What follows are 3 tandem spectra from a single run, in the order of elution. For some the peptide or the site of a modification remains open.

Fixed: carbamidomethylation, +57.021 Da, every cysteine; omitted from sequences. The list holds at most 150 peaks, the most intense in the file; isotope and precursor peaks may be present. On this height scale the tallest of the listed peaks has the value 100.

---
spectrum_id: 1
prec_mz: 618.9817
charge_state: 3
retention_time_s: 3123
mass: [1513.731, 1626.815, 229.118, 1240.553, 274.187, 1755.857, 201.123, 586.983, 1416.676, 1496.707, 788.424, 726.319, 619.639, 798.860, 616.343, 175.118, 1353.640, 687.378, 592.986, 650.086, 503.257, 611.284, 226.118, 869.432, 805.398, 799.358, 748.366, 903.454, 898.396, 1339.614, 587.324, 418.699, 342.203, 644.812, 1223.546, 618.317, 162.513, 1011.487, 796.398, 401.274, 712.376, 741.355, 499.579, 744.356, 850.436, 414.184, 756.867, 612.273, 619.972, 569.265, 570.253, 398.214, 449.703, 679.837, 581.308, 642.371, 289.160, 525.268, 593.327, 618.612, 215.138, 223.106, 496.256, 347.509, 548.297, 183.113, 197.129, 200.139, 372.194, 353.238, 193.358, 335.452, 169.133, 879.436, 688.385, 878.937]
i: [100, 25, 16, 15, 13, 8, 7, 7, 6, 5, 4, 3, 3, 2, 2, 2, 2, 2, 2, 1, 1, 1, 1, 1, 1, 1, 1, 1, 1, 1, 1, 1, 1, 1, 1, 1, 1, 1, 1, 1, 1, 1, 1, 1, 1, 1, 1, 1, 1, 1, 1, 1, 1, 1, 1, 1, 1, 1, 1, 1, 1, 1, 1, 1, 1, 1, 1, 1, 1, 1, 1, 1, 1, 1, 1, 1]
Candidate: VELPQGRGDDTALNDVR
Probability: 99%
Modifications: none
Source protein: Vitelline membrane outer layer protein 1-like (LOC113060436, A0A6P6LNU0)
Measured neutral mass: 1853.923 Da
Order taken from the database: G6-D9, N14-D15
Marked peaks: [(175.12, "y1"), (201.12, "a2"), (226.12, "int PQ"), (229.12, "b2"), (274.19, "y2"), (342.20, "b3"), (503.26, "y4"), (616.34, "y5"), (644.81, "y12^2"), (687.38, "y6"), (688.39, "y6 isotope"), (748.37, "y14-18^2"), (788.42, "y7"), (805.40, "y15-17^2"), (869.43, "y16-18^2"), (903.45, "y8"), (1416.68, "y13"), (1496.71, "y14-17"), (1513.73, "y14"), (1626.82, "y15"), (1755.86, "y16")]

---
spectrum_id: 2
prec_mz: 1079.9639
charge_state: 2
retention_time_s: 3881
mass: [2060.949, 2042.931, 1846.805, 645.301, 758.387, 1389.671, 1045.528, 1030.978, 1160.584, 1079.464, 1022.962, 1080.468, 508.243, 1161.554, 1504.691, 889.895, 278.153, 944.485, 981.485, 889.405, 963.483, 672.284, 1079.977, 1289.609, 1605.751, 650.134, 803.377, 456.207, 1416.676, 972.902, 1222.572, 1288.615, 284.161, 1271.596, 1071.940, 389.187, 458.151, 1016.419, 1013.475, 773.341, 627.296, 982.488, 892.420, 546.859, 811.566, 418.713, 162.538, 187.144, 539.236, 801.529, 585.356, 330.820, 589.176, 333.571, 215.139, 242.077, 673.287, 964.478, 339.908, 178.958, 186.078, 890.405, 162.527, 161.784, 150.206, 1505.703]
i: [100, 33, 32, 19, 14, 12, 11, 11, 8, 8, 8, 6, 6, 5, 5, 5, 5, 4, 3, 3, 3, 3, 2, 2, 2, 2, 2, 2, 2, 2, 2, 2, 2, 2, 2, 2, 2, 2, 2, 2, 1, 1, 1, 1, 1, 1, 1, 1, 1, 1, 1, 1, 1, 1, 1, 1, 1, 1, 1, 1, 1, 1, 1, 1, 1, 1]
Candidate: TLS[Phospho]GDTDTQDTSVIHTEMK
Probability: 98%
Modifications: phosphorylation on S3
Measured neutral mass: 2157.913 Da
Order taken from the database: T1-L2, G4-D5, Q9-D10, S12-V13, T16-E17, M18-K19
Marked peaks: [(187.14, "a2"), (215.14, "b2"), (278.15, "y2"), (284.16, "b3-98"), (389.19, "y3-18"), (456.21, "b5-98"), (508.24, "y4"), (627.30, "y5-18"), (645.30, "y5"), (672.28, "b7-98"), (673.29, "b7-98 isotope"), (758.39, "y6"), (773.34, "b8-98"), (803.38, "y14^2"), (889.41, "y16^2"), (944.49, "y8"), (972.90, "y17^2"), (1016.42, "b10-98"), (1030.98, "precursor-98^2"), (1045.53, "y9"), (1271.60, "y11-17"), (1288.62, "y11"), (1289.61, "y11 isotope"), (1389.67, "y12"), (1504.69, "y13"), (1505.70, "y13 isotope"), (1605.75, "y14"), (1846.81, "y17-98")]

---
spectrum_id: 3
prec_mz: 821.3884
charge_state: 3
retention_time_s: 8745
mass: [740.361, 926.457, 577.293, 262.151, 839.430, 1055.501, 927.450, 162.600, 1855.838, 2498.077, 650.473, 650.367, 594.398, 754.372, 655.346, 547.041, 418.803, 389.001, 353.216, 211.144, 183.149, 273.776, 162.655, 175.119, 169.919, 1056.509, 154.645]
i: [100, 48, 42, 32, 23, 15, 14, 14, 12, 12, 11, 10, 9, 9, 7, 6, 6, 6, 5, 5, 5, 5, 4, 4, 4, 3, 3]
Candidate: KAPLAIMES[Phospho]LSDAESVYSLDSR
Probability: 45%
Lower-ranked matches: KAPLAIMESLS[Phospho]DAESVYSLDSR (45%)
Measured neutral mass: 2461.143 Da
Marked peaks (top candidate): [(175.12, "y1"), (183.15, "int PL-28"), (211.14, "int PL"), (262.15, "y2"), (353.22, "int APLA"), (577.29, "y5"), (594.40, "b6"), (655.35, "b13-98^2"), (740.36, "y6"), (839.43, "y7"), (926.46, "y8"), (1055.50, "y9"), (1056.51, "y9 isotope")]

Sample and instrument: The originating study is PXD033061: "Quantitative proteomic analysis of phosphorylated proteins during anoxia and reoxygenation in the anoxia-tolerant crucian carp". The sample under study is from Carassius carassius. Proteins were digested with trypsin. Spectra from Q Exactive.